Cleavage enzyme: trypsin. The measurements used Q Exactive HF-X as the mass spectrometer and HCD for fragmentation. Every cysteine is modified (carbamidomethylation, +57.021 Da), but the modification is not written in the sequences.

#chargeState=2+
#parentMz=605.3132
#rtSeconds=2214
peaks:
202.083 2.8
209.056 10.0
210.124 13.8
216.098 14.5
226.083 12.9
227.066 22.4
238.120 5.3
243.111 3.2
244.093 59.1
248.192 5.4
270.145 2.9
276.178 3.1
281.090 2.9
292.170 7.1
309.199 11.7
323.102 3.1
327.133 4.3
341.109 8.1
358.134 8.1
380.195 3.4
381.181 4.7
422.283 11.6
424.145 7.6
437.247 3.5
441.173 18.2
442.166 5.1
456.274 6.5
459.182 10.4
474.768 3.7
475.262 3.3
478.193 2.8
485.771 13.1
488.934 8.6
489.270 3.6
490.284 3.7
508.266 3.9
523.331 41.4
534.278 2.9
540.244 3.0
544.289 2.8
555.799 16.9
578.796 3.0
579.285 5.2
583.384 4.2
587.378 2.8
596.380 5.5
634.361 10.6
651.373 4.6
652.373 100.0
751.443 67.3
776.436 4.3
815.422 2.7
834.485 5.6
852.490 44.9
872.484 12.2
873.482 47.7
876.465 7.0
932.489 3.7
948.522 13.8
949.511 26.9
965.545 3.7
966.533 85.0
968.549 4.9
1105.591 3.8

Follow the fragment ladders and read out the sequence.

The precursor at m/z 605.3132 with charge 2+ has a neutral mass of 1208.612 Da.

y ladder as read from the C-terminus, with water plus a proton (19.018) as the base:
y ion 309.199: +290.181 = a gap that this step does not resolve
y ion 422.283: +113.084 = L/I
y ion 523.331: +101.048 = T
y ion 652.373: +129.042 = E
y ion 751.443: +99.070 = V
y ion 852.490: +101.047 = T
y ion 966.533: +114.043 = N
From the last y ion to the intact peptide (MH+): 243.09 = maybe D + Q, or E + N, or G + W; order not shown

The b ions, taken from the N-terminus, build up from a proton (1.007):
b2 244.093: +243.086 = maybe D + Q, or E + N, or G + W; order not shown
b3 358.134: +114.041 = N
b4 459.182: +101.048 = T

These singly charged ions give only part of the sequence: {243.086}NTVETL{290.181}. L = Leu or Ile.

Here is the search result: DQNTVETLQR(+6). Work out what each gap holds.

Gap 243.086 -> DQ (243.086)
Gap 290.181 -> QR(+6) (290.180)
Peptide mass: 1208.609 Da (calculated).

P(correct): 99%
Interpreted peaks: y2 = 309.20; y3 = 422.28; y4 = 523.33; y5 = 652.37; y6 = 751.44; y7 = 852.49; y8 = 966.53; b2 = 244.09; b3 = 358.13; b4 = 459.18; y2-17 = 292.17; y5-18 = 634.36; y7-18 = 834.49; y8-18 = 948.52; y8-17 = 949.51; y8-18^2+ = 474.77; b2-18 = 226.08; b2-17 = 227.07; b3-17 = 341.11; b4-18 = 441.17; b5-18 = 540.24; a2 = 216.10; int QN = 243.11